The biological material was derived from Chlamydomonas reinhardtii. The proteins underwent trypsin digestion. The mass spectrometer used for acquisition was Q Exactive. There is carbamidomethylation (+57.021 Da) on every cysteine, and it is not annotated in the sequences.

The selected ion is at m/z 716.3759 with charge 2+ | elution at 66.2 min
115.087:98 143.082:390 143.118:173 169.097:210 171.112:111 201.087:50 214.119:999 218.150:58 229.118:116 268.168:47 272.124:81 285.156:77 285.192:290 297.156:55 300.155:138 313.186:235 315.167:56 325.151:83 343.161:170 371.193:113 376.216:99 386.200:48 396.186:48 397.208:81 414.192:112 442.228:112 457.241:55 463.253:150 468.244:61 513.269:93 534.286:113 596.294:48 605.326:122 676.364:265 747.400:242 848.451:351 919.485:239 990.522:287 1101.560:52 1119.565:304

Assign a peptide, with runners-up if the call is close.
  AAAVEAATAAAASSAAK 99%

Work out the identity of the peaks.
{"y2": 218.150, "y4": 376.216, "y5": 463.253, "y6": 534.286, "y7": 605.326, "y8": 676.364, "y9": 747.400, "y10": 848.451, "y11": 919.485, "y12": 990.522, "y13": 1119.565, "b2": 143.082, "b3": 214.119, "b4": 313.186, "b5": 442.228, "b6": 513.269, "y13-H2O": 1101.560, "a2": 115.087, "a4": 285.192, "AV-CO internal": 143.118, "AV internal": 171.112, "EA internal": 201.087, "VE internal": 229.118, "EAA internal": 272.124, "AAAA internal": 285.156, "AVE internal": 300.155, "AATA internal": 315.167, "AAVE internal": 371.193}

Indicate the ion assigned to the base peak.
m/z 214.119 is due to b3, that is, the first 3 residues (AAA), charge 1+.